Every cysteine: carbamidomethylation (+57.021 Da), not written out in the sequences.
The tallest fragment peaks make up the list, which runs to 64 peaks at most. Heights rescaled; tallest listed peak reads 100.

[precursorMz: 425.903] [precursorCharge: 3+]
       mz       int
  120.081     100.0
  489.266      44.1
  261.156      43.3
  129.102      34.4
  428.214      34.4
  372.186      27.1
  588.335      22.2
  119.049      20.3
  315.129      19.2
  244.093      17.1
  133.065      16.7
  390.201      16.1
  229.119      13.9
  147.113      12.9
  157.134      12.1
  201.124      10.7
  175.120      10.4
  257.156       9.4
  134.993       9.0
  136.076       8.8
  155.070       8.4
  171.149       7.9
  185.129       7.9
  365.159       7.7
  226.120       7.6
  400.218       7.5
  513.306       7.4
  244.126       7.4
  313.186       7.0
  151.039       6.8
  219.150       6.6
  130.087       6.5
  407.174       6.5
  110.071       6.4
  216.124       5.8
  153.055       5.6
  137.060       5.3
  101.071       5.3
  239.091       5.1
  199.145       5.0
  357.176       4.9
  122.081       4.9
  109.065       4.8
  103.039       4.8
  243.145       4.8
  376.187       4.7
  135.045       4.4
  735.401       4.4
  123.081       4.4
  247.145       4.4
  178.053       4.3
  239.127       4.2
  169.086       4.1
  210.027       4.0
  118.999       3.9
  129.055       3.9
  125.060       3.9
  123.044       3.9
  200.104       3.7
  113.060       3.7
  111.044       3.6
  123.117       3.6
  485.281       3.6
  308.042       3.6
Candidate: IAQDIFVVENK
Est. probability: 0.99
Modifications: none; Calculated mass: 1274.6871 Da; Explained intensity: 69%; Cleavages seen: 9 of 10; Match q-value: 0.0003; Source protein: ABC transporter ATP-binding protein ARB1 (ARB1, P40024); Protein positions: 578-588; Organism: Saccharomyces cerevisiae; Observed mass: 1274.687 Da
Ion assignments: imm. Q at 101.071; imm. F at 120.081; y1-H2O at 129.102; y1-NH3 at 130.087; y1 at 147.113; a2 at 157.134; int VV-CO at 171.149; b2 at 185.129; int VV at 199.145; int AQ at 200.104; int DI-CO at 201.124; int FV-CO at 219.150; int DI at 229.119; y2-H2O at 243.145; int QD at 244.093; y2-NH3 at 244.126; int FV at 247.145; y2 at 261.156; b3 at 313.186; int AQD at 315.129; int QDI at 357.176; y3-H2O at 372.186; int DIF at 376.187; y3 at 390.201; a4 at 400.218; b4 at 428.214; y4 at 489.266; y5 at 588.335; y6 at 735.401

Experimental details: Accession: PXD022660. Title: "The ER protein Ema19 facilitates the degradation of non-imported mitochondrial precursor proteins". Species in the dataset: Chlamydomonas reinhardtii and Saccharomyces cerevisiae. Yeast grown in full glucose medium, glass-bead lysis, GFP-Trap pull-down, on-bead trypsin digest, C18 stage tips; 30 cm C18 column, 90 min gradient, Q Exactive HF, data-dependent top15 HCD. Sample details: material: cell lysate; medium: full medium with 2% glucose; extract: GFP-Trap co-immunoprecipitation, on-bead tryptic digest. The protein sample was treated with trypsin for digestion. Mass spectrometer used: Q Exactive HF. The software merged each recognised isotope cluster into one peak at charge 1.